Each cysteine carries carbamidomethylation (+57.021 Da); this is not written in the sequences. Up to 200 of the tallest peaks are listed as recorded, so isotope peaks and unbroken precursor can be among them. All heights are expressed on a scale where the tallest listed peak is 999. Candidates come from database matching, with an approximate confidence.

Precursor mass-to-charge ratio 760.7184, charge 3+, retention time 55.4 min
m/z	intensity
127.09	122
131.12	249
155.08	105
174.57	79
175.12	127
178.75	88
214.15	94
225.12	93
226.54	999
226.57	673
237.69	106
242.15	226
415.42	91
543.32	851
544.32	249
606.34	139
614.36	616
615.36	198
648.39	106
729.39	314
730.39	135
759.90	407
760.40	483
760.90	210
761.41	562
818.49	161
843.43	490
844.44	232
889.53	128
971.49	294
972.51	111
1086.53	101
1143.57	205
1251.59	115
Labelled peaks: 175.12 is y1; 543.32 is y5; 614.36 is y6; 729.39 is y7; 843.43 is y8; 971.49 is y10; 1086.53 is y11; 242.15 is b2; 606.34 is b6; 818.49 is b8; 889.53 is b9; 225.12 is b2-NH3; 214.15 is a2; 544.32 is y5 13C; 615.36 is y6 13C; 730.39 is y7 13C; 844.44 is y8 13C
Rank 1: LQGLGHLVAM(ox)TGDGANDAPALSR (confidence 99%)
Chemical formula: C95H158N30O33S
Calculated mass: 2279.1328 Da
Mass error: +0.2 ppm
Bonds covered: 11 of 22
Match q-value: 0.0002
Precursor neutral mass: 2279.133 Da
Order not fixed by the main ion series: L1-Q2, G3-H6, L7-V8, M10-G12, G14-A15, P19-S22

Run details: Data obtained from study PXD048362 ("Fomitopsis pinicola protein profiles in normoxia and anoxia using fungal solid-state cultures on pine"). The sample comes from Fomitopsis pinicola. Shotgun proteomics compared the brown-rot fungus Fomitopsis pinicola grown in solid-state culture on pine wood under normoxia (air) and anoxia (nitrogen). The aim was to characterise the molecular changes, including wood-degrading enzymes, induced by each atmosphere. Cleavage enzyme: trypsin. Spectra were acquired on Orbitrap Exploris 480.